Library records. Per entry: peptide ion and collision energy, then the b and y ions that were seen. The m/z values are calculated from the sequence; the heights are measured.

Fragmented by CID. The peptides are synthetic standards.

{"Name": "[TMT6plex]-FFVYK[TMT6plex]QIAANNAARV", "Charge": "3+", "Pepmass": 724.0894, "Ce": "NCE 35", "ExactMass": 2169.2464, "peak_list": [[377.239, 14.3, "b1"], [524.307, 19.0, "b2"], [572.352, 23.8, "b5²⁺"], [623.375, 23.8, "b3"], [636.381, 100.0, "b6²⁺"], [644.347, 9.5, "y6"], [692.915, 66.7, "y11²⁺"], [715.385, 14.3, "y7"], [728.442, 23.8, "b8²⁺"], [763.960, 28.6, "b9²⁺"], [774.446, 38.1, "y12²⁺"], [786.439, 57.1, "b4"], [820.982, 23.8, "b10²⁺"], [823.981, 23.8, "y13²⁺"], [878.003, 28.6, "b11²⁺"], [897.515, 61.9, "y14²⁺"], [899.506, 23.8, "y9"], [913.522, 28.6, "b12²⁺"], [949.040, 14.3, "b13²⁺"], [1027.564, 14.3, "y10"]]}

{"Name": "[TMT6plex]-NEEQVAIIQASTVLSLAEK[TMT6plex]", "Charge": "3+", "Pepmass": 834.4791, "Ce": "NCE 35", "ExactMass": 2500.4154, "peak_list": [[376.276, 34.3, "y1"], [473.256, 2.9, "b2"], [505.318, 65.7, "y2"], [576.355, 100.0, "y3"], [688.403, 2.9, "y11²⁺"], [689.440, 31.4, "y4"], [730.357, 5.7, "b4"], [776.472, 48.6, "y5"], [801.487, 5.7, "y13²⁺"], [889.556, 42.8, "y6"], [900.462, 8.6, "b6"], [988.624, 5.7, "y7"], [1013.547, 28.6, "b7"], [1126.631, 14.3, "b8"], [1254.689, 5.7, "b9"], [1325.726, 2.9, "b10"]]}

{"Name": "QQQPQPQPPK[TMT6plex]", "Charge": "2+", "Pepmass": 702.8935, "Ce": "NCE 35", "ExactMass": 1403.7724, "peak_list": [[257.124, 3.0, "b2"], [376.276, 8.0, "y1"], [385.183, 13.0, "b3"], [398.250, 9.0, "y5²⁺"], [473.328, 5.0, "y2"], [482.236, 3.0, "b4"], [510.806, 47.0, "y7²⁺"], [570.381, 100.0, "y3"], [574.835, 16.0, "y8²⁺"], [610.294, 9.0, "b5"], [638.864, 3.0, "y9²⁺"], [795.493, 63.0, "y5"], [835.406, 19.0, "b7"], [932.458, 2.0, "b8"], [1020.604, 38.0, "y7"], [1148.662, 1.0, "y8"]]}

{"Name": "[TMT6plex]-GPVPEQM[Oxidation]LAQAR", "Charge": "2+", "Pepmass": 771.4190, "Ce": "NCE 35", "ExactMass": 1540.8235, "peak_list": [[287.192, 20.0, "b1"], [374.215, 2.0, "y3"], [384.244, 5.0, "b2"], [445.252, 4.0, "y4"], [483.313, 100.0, "b3"], [530.266, 12.0, "y9²⁺"], [558.336, 12.0, "y5"], [628.327, 2.0, "y11²⁺"], [705.371, 5.0, "y6"], [709.408, 47.0, "b5"], [833.430, 27.0, "y7"], [837.467, 9.0, "b6"], [962.472, 2.0, "y8"], [984.502, 7.0, "b7"], [1059.525, 81.0, "y9"], [1097.586, 5.0, "b8"], [1158.594, 1.0, "y10"], [1168.623, 10.0, "b9"], [1255.646, 21.0, "y11"], [1296.682, 6.0, "b10"], [1367.719, 13.0, "b11"]]}

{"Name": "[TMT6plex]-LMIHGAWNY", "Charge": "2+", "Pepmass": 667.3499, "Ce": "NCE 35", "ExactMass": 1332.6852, "peak_list": [[296.124, 5.0, "y2"], [343.254, 8.0, "b1"], [362.723, 11.0, "b4²⁺"], [391.233, 35.0, "b5²⁺"], [426.752, 68.0, "b6²⁺"], [430.706, 3.0, "y7²⁺"], [474.295, 16.0, "b2"], [482.203, 10.0, "y3"], [496.226, 3.0, "y8²⁺"], [519.791, 53.0, "b7²⁺"], [553.241, 3.0, "y4"], [576.813, 100.0, "b8²⁺"], [587.379, 30.0, "b3"], [610.262, 4.0, "y5"], [724.438, 43.0, "b4"], [747.321, 12.0, "y6"], [781.459, 13.0, "b5"], [852.496, 47.0, "b6"], [860.405, 2.0, "y7"], [991.445, 8.0, "y8"], [1038.576, 10.0, "b7"]]}

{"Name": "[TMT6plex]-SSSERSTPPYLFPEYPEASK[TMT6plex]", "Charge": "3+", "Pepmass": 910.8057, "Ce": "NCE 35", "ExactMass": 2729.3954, "peak_list": [[317.202, 1.0, "b1"], [376.276, 10.0, "y1"], [380.724, 3.0, "y5²⁺"], [388.709, 2.0, "b5²⁺"], [462.255, 5.0, "y6²⁺"], [463.308, 6.0, "y2"], [482.749, 3.0, "b7²⁺"], [534.345, 12.0, "y3"], [575.303, 8.0, "y8²⁺"], [579.801, 2.0, "b9²⁺"], [620.309, 2.0, "b4"], [648.837, 7.0, "y9²⁺"], [661.333, 17.0, "b10²⁺"], [663.387, 6.0, "y4"], [717.875, 25.0, "b11²⁺"], [760.440, 66.0, "y5"], [776.410, 3.0, "b5"], [791.409, 100.0, "b12²⁺"], [835.437, 3.0, "y12²⁺"], [839.936, 10.0, "b13²⁺"], [863.442, 3.0, "b6"], [883.964, 13.0, "y13²⁺"], [904.457, 5.0, "b14²⁺"], [923.504, 16.0, "y6"], [964.490, 8.0, "b7"], [985.989, 40.0, "b15²⁺"], [1034.515, 4.0, "b16²⁺"], [1052.546, 7.0, "y7"], [1056.054, 3.0, "y16²⁺"], [1099.036, 2.0, "b17²⁺"], [1120.575, 1.0, "y17²⁺"], [1149.599, 32.0, "y8"], [1158.595, 2.0, "b9"], [1164.091, 3.0, "y18²⁺"], [1178.071, 3.0, "b19²⁺"], [1296.667, 7.0, "y9"], [1321.659, 3.0, "b10"], [1409.751, 2.0, "y10"], [1434.743, 8.0, "b11"], [1581.811, 11.0, "b12"]]}